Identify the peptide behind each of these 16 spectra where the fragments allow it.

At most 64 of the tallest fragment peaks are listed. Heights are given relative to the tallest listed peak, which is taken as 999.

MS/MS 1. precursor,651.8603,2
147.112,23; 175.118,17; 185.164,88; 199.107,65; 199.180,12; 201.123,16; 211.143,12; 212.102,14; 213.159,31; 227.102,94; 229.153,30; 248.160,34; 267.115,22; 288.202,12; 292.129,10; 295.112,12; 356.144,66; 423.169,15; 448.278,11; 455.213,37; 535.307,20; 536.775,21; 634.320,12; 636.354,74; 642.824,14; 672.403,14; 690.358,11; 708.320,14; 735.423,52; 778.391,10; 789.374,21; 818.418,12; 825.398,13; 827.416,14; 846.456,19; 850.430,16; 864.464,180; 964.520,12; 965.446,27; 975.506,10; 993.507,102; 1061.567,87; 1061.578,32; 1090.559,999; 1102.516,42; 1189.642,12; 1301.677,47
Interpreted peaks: 147.112 (y1) | 248.160 (y2) | 448.278 (y4) | 535.307 (y5) | 636.354 (y6) | 735.423 (y7) | 864.464 (y8) | 993.507 (y9) | 1090.559 (y10) | 213.159 (b2) | 846.456 (y8-H2O) | 536.775 (y10-H2O²⁺) | 185.164 (a2) | 199.107 (internal-PE-CO) | 201.123 (internal-VT) | 227.102 (internal-PE) | 356.144 (internal-PEE) | 455.213 (internal-VPEE)
Likeliest peptide: LVPEEVTSTVTK
Reliability: secure, 99%
Molecular formula: C57H99N13O21 | Explained intensity: 77% | Source protein: Centromere protein C (CENPC, Q03188) | Species: Homo sapiens | Order taken from the database: L1-V2, T9-V10

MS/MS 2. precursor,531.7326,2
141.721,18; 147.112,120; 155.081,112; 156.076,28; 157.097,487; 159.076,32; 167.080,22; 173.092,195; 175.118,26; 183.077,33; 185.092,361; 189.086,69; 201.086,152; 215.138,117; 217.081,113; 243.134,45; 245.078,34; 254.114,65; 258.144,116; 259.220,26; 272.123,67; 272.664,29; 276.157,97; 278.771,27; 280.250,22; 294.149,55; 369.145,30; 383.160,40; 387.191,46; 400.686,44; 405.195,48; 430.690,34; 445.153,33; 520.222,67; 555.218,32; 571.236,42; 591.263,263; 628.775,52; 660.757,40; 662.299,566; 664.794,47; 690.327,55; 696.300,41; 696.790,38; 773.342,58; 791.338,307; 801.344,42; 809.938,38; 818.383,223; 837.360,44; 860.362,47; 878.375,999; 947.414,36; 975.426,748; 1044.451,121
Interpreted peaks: 147.112 (y1) | 276.157 (y2) | 405.195 (y3) | 520.222 (y4) | 591.263 (y5) | 662.299 (y6) | 791.338 (y7) | 878.375 (y8) | 975.426 (y9) | 185.092 (b2) | 272.123 (b3) | 258.144 (y2-H2O) | 387.191 (y3-H2O) | 773.342 (y7-H2O) | 860.362 (y8-H2O) | 430.690 (y8-H2O²⁺) | 167.080 (b2-H2O) | 254.114 (b3-H2O) | 383.160 (b4-H2O) | 157.097 (a2) | 173.092 (internal-EA-CO) | 183.077 (internal-EA-H2O) | 189.086 (internal-SE-CO) | 201.086 (internal-EA) | 217.081 (internal-SE) | 245.078 (internal-DE) | 445.153 (internal-ADEE) | 571.236 (internal-PSEAAD)
Likeliest peptide: SPSEAADEEK
Reliability: secure, 99%
Molecular formula: C42H67N11O21 | Explained intensity: 79% | Source protein: Isoform 2 of Ran-binding protein 3 (RANBP3, Q9H6Z4-2) | Species: Homo sapiens | Order taken from the database: none

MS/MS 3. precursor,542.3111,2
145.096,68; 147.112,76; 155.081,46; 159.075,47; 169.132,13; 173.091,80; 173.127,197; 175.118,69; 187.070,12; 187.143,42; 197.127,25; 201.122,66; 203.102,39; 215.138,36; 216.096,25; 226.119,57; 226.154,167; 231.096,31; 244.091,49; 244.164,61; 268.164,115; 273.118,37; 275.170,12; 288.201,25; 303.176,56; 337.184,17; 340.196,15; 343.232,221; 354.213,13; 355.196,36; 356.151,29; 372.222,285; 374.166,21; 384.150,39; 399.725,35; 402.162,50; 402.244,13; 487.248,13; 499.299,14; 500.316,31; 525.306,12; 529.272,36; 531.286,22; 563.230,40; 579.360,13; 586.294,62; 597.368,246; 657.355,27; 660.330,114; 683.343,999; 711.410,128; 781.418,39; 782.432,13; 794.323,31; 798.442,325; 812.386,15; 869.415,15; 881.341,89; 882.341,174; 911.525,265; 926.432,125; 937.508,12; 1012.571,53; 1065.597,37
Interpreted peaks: 147.112 (y1) | 275.170 (y2) | 372.222 (y3) | 500.316 (y4) | 597.368 (y5) | 711.410 (y6) | 798.442 (y7) | 399.725 (y7²⁺) | 911.525 (y8) | 1012.571 (y9) | 173.091 (b2) | 487.248 (b5) | 937.508 (b9) | 354.213 (y3-H2O) | 781.418 (y7-NH3) | 155.081 (b2-H2O) | 268.164 (b3-H2O) | 355.196 (b4-H2O) | 145.096 (a2) | 340.196 (internal-NPK)
Likeliest peptide: ATLSNPKPQK
Reliability: secure, 99%
Molecular formula: C47H82N14O15 | Explained intensity: 37% | Source protein: Chromosome alignment-maintaining phosphoprotein 1 (CHAMP1, Q96JM3) | Species: Homo sapiens | Order taken from the database: none

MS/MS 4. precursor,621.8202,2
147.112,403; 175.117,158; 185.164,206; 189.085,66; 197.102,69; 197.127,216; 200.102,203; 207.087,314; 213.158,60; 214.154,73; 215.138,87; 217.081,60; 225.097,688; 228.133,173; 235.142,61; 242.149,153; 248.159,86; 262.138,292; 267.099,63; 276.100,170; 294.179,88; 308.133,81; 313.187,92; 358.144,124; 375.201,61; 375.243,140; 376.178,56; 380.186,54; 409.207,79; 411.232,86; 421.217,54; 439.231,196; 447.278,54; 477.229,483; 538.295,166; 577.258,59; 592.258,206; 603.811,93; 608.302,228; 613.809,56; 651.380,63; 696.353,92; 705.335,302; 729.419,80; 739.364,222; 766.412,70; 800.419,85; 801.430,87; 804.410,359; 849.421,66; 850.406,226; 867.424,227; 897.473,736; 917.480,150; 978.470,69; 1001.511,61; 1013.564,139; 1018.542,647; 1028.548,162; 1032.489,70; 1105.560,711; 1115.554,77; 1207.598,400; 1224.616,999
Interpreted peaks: 147.112 (y1) | 262.138 (y2) | 376.178 (y3) | 477.229 (y4) | 592.258 (y5) | 705.335 (y6) | 804.410 (y7) | 917.480 (y8) | 1018.542 (y9) | 1105.560 (y10) | 225.097 (b2) | 439.231 (b4) | 538.295 (b5) | 651.380 (b6) | 766.412 (b7) | 1001.511 (y9-NH3) | 207.087 (b2-H2O) | 308.133 (b3-H2O) | 421.217 (b4-H2O) | 197.102 (a2) | 411.232 (a4) | 185.164 (internal-IV-CO) | 189.085 (internal-ST) | 197.127 (internal-TI-H2O) | 213.158 (internal-IV) | 215.138 (internal-TI) | 217.081 (internal-DT)
Likeliest peptide: HSTIVLDTNDK
Reliability: secure, 99%
Molecular formula: C52H87N15O20 | Explained intensity: 51% | Source protein: Rho GTPase-activating protein 12 (ARHGAP12, Q8IWW6) | Species: Homo sapiens | Order taken from the database: none

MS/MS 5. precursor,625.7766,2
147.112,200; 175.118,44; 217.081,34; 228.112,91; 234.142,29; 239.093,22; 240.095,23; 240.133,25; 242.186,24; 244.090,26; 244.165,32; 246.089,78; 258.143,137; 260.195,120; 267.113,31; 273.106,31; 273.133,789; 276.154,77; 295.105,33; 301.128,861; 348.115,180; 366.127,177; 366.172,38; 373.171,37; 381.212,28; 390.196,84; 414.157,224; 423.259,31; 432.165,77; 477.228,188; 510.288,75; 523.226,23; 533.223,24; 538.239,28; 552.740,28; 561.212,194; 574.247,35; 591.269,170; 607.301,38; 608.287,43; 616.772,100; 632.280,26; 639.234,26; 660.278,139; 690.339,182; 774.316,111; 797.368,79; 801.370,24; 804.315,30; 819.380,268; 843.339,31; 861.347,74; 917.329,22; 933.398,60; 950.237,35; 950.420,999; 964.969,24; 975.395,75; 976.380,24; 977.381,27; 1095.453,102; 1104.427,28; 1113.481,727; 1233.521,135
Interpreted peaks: 147.112 (y1) | 276.154 (y2) | 390.196 (y3) | 477.228 (y4) | 591.269 (y5) | 690.339 (y6) | 819.380 (y7) | 950.420 (y8) | 1113.481 (y9) | 301.128 (b2) | 432.165 (b3) | 561.212 (b4) | 660.278 (b5) | 774.316 (b6) | 861.347 (b7) | 975.395 (b8) | 1104.427 (b9) | 258.143 (y2-H2O) | 373.171 (y3-NH3) | 574.247 (y5-NH3) | 801.370 (y7-H2O) | 933.398 (y8-NH3) | 414.157 (b3-H2O) | 843.339 (b7-H2O) | 273.133 (a2) | 632.280 (a5) | 616.772 (parent-H2O²⁺) | 244.090 (internal-NE)
Likeliest peptide: HYMEVNSNEK
Reliability: secure, 99%
Molecular formula: C52H79N15O19S | Explained intensity: 76% | Source protein: Shugoshin 2 (SGO2, Q562F6) | Species: Homo sapiens | Order taken from the database: none

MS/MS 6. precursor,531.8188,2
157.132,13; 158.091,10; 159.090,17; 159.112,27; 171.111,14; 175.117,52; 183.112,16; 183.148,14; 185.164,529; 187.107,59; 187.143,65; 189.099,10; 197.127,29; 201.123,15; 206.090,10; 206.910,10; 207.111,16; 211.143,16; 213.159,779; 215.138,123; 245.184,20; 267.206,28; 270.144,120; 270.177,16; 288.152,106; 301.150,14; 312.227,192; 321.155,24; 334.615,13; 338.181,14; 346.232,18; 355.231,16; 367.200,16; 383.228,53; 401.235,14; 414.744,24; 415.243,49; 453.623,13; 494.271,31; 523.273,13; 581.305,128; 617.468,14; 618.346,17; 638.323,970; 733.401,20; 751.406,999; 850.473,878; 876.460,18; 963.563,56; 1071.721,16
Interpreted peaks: 751.406 (y6) | 850.473 (y7) | 963.563 (y8) | 213.159 (b2) | 312.227 (b3) | 733.401 (y6-H2O) | 367.200 (y6-H2O²⁺) | 185.164 (a2) | 171.111 (internal-LG)
Likeliest peptide: VIVYLGRDK
Reliability: favoured, 70%
Alternative assignments: VIVLYGRDK (outside chance, 5%)
The order of two neighbouring residues is in doubt.

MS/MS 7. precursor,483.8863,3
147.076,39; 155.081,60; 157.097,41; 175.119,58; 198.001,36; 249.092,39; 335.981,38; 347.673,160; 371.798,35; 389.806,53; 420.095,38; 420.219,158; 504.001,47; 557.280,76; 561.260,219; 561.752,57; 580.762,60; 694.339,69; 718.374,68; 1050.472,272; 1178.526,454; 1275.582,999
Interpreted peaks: 175.119 (y1) | 420.219 (y4) | 557.280 (y5) | 694.339 (y6) | 347.673 (y6²⁺) | 1050.472 (y10) | 561.260 (y11²⁺) | 1178.526 (y12) | 1275.582 (y13) | 580.762 (y12-H2O²⁺) | 147.076 (a2) | 155.081 (internal-PG)
Likeliest peptide: SSPGAGPSDHHSASR
Reliability: secure, 99%
Molecular formula: C57H88N22O23 | Explained intensity: 85% | Source protein: Lysine-specific demethylase 2A (KDM2A, Q9Y2K7) | Species: Homo sapiens | Order taken from the database: G6-D9, S12-S14

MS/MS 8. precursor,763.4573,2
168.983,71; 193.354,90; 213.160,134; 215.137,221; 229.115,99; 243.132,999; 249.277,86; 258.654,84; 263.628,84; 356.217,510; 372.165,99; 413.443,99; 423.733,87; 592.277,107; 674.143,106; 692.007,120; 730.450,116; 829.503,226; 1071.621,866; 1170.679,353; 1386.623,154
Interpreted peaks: 829.503 (y7) | 1071.621 (y9) | 1170.679 (y10) | 243.132 (b2) | 356.217 (b3) | 215.137 (a2) | 213.160 (internal-LV) | 229.115 (internal-VE)
Likeliest peptide: LELVELVEDLLLK
Reliability: probable, 90%
Molecular formula: C71H124N14O22 | Explained intensity: 72% | Source protein: TELO2-interacting protein 1 homolog (TTI1, O43156) | Species: Homo sapiens | Order taken from the database: L1-E2, E5-L6, V7-K13

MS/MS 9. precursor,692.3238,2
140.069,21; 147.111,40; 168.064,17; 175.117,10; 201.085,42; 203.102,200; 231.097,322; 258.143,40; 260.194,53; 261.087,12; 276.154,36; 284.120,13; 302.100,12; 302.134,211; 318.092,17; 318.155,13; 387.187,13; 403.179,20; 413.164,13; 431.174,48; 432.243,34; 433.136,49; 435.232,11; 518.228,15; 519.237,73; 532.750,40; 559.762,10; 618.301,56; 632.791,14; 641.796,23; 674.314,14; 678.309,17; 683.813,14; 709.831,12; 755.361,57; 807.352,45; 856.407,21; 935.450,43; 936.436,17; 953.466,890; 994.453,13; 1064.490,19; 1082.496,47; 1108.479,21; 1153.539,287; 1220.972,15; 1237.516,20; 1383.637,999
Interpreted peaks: 147.111 (y1) | 276.154 (y2) | 519.237 (y4) | 618.301 (y5) | 755.361 (y6) | 856.407 (y7) | 953.466 (y8) | 1082.496 (y9) | 1153.539 (y10) | 641.796 (y11²⁺) | 231.097 (b2) | 302.134 (b3) | 431.174 (b4) | 1108.479 (b10) | 1237.516 (b11) | 258.143 (y2-H2O) | 387.187 (y3-H2O) | 935.450 (y8-H2O) | 936.436 (y8-NH3) | 1064.490 (y9-H2O) | 532.750 (y9-H2O²⁺) | 632.791 (y11-H2O²⁺) | 284.120 (b3-H2O) | 413.164 (b4-H2O) | 203.102 (a2) | 403.179 (a4) | 683.813 (parent-NH3²⁺) | 201.085 (internal-EA) | 435.232 (internal-PTHV)
Likeliest peptide: TEAEPTHVNEEK
Reliability: secure, 99%
Molecular formula: C57H90N16O24 | Explained intensity: 66% | Source protein: A-kinase anchor protein 12 (AKAP12, Q02952) | Species: Homo sapiens | Order taken from the database: N9-E10

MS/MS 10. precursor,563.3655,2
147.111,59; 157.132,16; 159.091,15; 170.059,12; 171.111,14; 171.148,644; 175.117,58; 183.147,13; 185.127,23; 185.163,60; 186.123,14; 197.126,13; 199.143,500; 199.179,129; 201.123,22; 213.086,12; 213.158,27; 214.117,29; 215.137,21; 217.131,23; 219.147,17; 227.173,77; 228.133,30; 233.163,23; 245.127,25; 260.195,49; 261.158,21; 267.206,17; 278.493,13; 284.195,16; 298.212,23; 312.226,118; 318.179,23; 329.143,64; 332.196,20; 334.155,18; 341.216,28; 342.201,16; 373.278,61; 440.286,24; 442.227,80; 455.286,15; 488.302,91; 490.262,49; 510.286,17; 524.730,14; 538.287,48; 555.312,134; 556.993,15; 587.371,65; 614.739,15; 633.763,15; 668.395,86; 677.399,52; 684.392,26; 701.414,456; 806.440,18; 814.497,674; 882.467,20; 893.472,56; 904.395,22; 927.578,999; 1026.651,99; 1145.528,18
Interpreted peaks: 147.111 (y1) | 260.195 (y2) | 373.278 (y3) | 488.302 (y4) | 587.371 (y5) | 701.414 (y6) | 814.497 (y7) | 927.578 (y8) | 1026.651 (y9) | 199.143 (b2) | 312.226 (b3) | 684.392 (y6-NH3) | 455.286 (y8-H2O²⁺) | 171.148 (a2) | 185.163 (internal-VI-CO) | 186.123 (internal-NV-CO) | 199.179 (internal-IL-CO) | 213.158 (internal-VI) | 214.117 (internal-NV) | 227.173 (internal-IL) | 228.133 (internal-LN) | 329.143 (internal-NVD) | 341.216 (internal-ILN) | 342.201 (internal-DLL) | 440.286 (internal-VILN) | 442.227 (internal-LNVD)
Likeliest peptide: VVILNVDLLK
Reliability: secure, 99%
Molecular formula: C53H96N12O14 | Explained intensity: 81% | Source protein: Protein RRP5 homolog (PDCD11, Q14690) | Species: Homo sapiens | Order taken from the database: none

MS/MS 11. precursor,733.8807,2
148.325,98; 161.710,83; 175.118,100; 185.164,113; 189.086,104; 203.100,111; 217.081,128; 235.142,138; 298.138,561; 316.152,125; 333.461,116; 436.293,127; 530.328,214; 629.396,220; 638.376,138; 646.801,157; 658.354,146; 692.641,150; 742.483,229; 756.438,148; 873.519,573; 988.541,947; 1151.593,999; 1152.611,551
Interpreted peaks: 175.118 (y1) | 530.328 (y4) | 629.396 (y5) | 742.483 (y6) | 873.519 (y7) | 988.541 (y8) | 1151.593 (y9) | 217.081 (b2) | 316.152 (b3) | 298.138 (b3-H2O) | 189.086 (a2)
Likeliest peptide: DTVYDMLVEILR
Reliability: secure, 99%
Molecular formula: C65H107N15O21S | Explained intensity: 67% | Source protein: Unconventional myosin-Vc (MYO5C, Q9NQX4) | Species: Homo sapiens | Order taken from the database: D1-T2, E9-L11

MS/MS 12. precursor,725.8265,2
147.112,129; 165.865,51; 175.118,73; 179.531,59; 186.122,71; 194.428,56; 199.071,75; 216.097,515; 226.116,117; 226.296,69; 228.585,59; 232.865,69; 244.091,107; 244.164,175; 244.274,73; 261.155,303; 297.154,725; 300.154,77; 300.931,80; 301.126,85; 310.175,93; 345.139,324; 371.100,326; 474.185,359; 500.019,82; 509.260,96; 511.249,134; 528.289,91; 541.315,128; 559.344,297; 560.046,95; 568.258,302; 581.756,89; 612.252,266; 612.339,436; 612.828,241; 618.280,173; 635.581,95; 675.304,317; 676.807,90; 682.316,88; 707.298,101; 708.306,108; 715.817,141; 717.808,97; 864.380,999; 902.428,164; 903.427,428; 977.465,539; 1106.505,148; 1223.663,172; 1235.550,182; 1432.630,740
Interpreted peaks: 147.112 (y1) | 261.155 (y2) | 511.249 (y4) | 864.380 (y7) | 977.465 (y8) | 1106.505 (y9) | 1235.550 (y10) | 618.280 (y10²⁺) | 675.304 (y11²⁺) | 216.097 (b2) | 345.139 (b3) | 474.185 (b4) | 199.071 (b2-NH3) | 707.298 (b6-NH3)
Likeliest peptide: TNEEIHSESYNK
Reliability: secure, 99%
Molecular formula: C60H91N17O25 | Explained intensity: 39% | Source protein: Biorientation of chromosomes in cell division protein 1-like 1 (BOD1L1, Q8NFC6) | Species: Homo sapiens | Order taken from the database: H6-E8, S9-Y10

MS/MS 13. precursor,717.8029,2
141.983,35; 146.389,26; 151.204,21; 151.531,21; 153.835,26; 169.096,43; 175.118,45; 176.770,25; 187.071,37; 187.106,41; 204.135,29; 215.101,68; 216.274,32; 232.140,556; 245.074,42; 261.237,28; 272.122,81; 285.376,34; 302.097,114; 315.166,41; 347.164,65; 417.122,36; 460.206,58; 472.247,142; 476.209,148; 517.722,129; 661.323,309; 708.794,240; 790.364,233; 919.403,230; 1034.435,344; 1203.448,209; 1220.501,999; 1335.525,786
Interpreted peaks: 175.118 (y1) | 232.140 (y2) | 347.164 (y3) | 476.209 (y4) | 661.323 (y6) | 790.364 (y7) | 919.403 (y8) | 460.206 (y8²⁺) | 1034.435 (y9) | 517.722 (y9²⁺) | 1220.501 (y11) | 1335.525 (y12) | 215.101 (b2) | 272.122 (b3) | 1203.448 (b11) | 187.106 (a2) | 708.794 (parent-H2O²⁺) | 187.071 (internal-GE) | 245.074 (internal-ED) | 302.097 (internal-DGE) | 315.166 (internal-EGK) | 417.122 (internal-DGED)
Likeliest peptide: VDGEDEEGKEDGR
Reliability: secure, 99%
Molecular formula: C55H87N17O28 | Explained intensity: 91% | Source protein: A-kinase anchor protein 8-like (AKAP8L, Q9ULX6) | Species: Homo sapiens | Order taken from the database: G8-K9

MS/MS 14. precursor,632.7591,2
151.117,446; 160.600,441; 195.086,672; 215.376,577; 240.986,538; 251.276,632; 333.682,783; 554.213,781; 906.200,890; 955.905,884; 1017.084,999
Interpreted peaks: 195.086 (b2) | 554.213 (b5)
Likeliest peptide: GHTEESM(+15.99)TNDK
Reliability: uncertain, 60%

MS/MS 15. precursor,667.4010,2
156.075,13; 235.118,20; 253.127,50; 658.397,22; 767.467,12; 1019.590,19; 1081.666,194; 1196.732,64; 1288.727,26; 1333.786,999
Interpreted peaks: 1019.590 (y9) | 658.397 (parent-H2O²⁺)
Likeliest peptide: KVSGHPNIIQLK
Reliability: uncertain, 60%

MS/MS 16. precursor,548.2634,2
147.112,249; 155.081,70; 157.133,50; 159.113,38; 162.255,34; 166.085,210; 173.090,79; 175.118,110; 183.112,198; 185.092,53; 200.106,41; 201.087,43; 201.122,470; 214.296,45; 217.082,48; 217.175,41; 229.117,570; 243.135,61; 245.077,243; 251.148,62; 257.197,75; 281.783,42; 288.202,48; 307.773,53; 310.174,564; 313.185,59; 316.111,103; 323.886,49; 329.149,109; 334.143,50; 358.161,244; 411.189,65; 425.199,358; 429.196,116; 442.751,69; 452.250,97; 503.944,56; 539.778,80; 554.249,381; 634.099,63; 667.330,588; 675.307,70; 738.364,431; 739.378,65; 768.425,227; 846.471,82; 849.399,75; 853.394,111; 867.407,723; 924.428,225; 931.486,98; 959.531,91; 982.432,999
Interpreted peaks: 147.112 (y1) | 310.174 (y2) | 425.199 (y3) | 554.249 (y4) | 667.330 (y5) | 738.364 (y6) | 867.407 (y7) | 982.432 (y8) | 229.117 (b2) | 358.161 (b3) | 429.196 (b4) | 849.399 (y7-H2O) | 411.189 (b4-H2O) | 201.122 (a2) | 173.090 (internal-EA-CO) | 201.087 (internal-EA) | 217.082 (internal-DE-CO) | 243.135 (internal-LE) | 245.077 (internal-DE) | 316.111 (internal-DEA)
Likeliest peptide: LDEALEDYK
Reliability: secure, 99%
Molecular formula: C48H74N10O19 | Explained intensity: 70% | Source protein: Tetratricopeptide repeat protein 1 (TTC1, Q99614) | Species: Homo sapiens | Order taken from the database: none

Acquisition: The sample originates from Homo sapiens. The proteins had been digested by trypsin. Source instrument: Q Exactive. These are deconvoluted peaks, so an ion of higher charge, the precursor included, can appear at its 1+ m/z.